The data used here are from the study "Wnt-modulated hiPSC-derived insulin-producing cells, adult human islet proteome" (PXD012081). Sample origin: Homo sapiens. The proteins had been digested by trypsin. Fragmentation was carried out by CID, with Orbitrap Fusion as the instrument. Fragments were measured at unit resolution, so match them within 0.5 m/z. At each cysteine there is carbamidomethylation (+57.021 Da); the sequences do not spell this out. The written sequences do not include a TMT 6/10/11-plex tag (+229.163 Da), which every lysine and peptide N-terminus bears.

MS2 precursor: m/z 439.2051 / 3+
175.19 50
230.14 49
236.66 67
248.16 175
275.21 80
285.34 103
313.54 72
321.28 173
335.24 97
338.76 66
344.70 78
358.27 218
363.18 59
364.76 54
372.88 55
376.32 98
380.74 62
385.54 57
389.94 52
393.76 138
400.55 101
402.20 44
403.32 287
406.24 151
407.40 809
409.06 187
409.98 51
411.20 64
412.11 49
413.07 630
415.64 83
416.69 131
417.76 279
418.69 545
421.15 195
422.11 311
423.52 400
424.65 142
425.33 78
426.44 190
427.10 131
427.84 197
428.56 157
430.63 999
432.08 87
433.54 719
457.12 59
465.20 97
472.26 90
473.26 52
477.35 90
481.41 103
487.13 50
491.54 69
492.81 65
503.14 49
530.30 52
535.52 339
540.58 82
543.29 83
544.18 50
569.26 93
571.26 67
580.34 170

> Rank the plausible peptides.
{"WGGCGPHCR": "almost certain"}

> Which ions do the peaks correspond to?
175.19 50 y1
230.14 49 unassigned
236.66 67 unassigned
248.16 175 unassigned
275.21 80 unassigned
285.34 103 y4^2
313.54 72 unassigned
321.28 173 unassigned
335.24 97 y2
338.76 66 unassigned
344.70 78 unassigned
358.27 218 unassigned
363.18 59 unassigned
364.76 54 unassigned
372.88 55 unassigned
376.32 98 unassigned
380.74 62 unassigned
385.54 57 unassigned
389.94 52 unassigned
393.76 138 y6^2
400.55 101 unassigned
402.20 44 unassigned
403.32 287 unassigned
406.24 151 unassigned
407.40 809 unassigned
409.06 187 unassigned
409.98 51 unassigned
411.20 64 unassigned
412.11 49 unassigned
413.07 630 unassigned
415.64 83 unassigned
416.69 131 unassigned
417.76 279 unassigned
418.69 545 unassigned
421.15 195 unassigned
422.11 311 y7^2
423.52 400 unassigned
424.65 142 unassigned
425.33 78 unassigned
426.44 190 unassigned
427.10 131 unassigned
427.84 197 unassigned
428.56 157 unassigned
430.63 999 unassigned
432.08 87 unassigned
433.54 719 precursor-H2O^3
457.12 59 unassigned
465.20 97 unassigned
472.26 90 y3
473.26 52 unassigned
477.35 90 unassigned
481.41 103 unassigned
487.13 50 unassigned
491.54 69 unassigned
492.81 65 unassigned
503.14 49 unassigned
530.30 52 b3
535.52 339 unassigned
540.58 82 unassigned
543.29 83 unassigned
544.18 50 unassigned
569.26 93 y4
571.26 67 b8^2
580.34 170 unassigned

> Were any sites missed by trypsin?
There are none.

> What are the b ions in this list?
b3 and b8.

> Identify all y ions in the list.
y1, y2, y3, y4, y6 and y7.

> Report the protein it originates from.
Histone-lysine N-methyltransferase KMT5C (KMT5C, Q86Y97), residues 359 to 367.